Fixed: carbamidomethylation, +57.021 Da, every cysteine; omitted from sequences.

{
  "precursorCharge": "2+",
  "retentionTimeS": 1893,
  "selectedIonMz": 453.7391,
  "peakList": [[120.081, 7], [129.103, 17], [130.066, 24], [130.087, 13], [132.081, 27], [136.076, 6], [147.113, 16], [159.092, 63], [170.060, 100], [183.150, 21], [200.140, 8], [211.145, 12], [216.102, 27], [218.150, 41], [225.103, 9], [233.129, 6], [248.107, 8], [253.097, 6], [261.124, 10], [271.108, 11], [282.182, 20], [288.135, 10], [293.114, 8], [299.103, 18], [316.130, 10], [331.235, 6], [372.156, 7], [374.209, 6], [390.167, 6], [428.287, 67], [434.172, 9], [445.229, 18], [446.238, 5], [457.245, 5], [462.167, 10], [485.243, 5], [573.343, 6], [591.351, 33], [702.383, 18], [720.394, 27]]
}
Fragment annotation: y1 +K at 147.11, y2 +A at 218.15, y3 +I at 331.24, y4 +P at 428.29, y5 +Y at 591.35, y6 +E at 720.39, b2 +WE at 316.13, y1-18 at 129.10, y1-17 at 130.09, y2-18 at 200.14, y6-18 at 702.38, a2 at 288.14, precursor-17(2+) at 445.23, internal-PI-28 at 183.15, internal-PI at 211.15, internal-YP-28 at 233.13, internal-YP at 261.12, internal-PIA at 282.18, internal-EY at 293.11, internal-EYP-18 at 372.16, internal-YPI at 374.21, internal-EYP at 390.17, imm. Y at 136.08, imm. W at 159.09
Putative peptide: WEYPIAK - almost certain
PTMs: none; Molecular formula: C45H63N9O11; Monoisotopic mass: 905.4647 Da; Mass error: -1.2 ppm; Explained intensity: 62%; Bond coverage: 6 of 6; From protein: Long-chain specific acyl-CoA dehydrogenase, mitochondrial (ACADL, P28330); Protein's organism: Homo sapiens; Precursor neutral mass: 905.464 Da; Order taken from the database: none

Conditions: Organism(s): Homo sapiens. Fragmentation was done with HCD.